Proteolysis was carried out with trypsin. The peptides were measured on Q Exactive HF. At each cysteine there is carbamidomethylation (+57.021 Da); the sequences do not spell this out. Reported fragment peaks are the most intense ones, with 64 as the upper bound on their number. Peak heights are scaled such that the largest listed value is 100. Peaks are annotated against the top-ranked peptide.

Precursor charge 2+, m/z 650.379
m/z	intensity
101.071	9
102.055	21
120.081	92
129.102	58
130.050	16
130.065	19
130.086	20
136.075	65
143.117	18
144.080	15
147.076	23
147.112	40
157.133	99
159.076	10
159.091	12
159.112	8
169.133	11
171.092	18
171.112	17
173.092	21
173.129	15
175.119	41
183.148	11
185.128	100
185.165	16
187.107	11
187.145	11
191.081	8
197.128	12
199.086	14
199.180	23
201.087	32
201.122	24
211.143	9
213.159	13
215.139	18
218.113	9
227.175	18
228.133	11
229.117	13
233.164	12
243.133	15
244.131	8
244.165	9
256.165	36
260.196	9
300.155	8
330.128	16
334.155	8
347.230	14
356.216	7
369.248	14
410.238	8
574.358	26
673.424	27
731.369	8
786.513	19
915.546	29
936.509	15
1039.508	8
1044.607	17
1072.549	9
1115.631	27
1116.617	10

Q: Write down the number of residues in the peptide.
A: It has 12 residues.

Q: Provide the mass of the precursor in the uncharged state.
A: Multiplying (m/z − 1.00728) by 2 gives a neutral mass of 1298.743 Da.

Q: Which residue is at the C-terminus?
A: K, lysine.

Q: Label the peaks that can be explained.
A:
m/z 185.128: b2
m/z 157.133: a2
m/z 129.102: y1-H2O
m/z 147.112: y1
m/z 256.165: b3
m/z 915.546: y8
m/z 673.424: y6
m/z 1115.631: y10
m/z 574.358: y5
m/z 102.055: immonium E
m/z 130.086: y1-NH3
m/z 786.513: y7
m/z 1044.607: y9
m/z 330.128: AEQ(+0.98) internal
m/z 936.509: b9-NH3
m/z 347.230: y3

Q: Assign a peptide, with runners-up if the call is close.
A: AIAEQ(+0.98)LVNLTVK (99%)

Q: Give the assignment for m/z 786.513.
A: You are looking at y7 at m/z 786.513, which corresponds to the last 7 residues (LVNLTVK), charge 1+.

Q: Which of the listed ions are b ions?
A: b2 and b3.

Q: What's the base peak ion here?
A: Ion b2 is the peak at m/z 185.128: the first 2 residues (AI), charge 1+.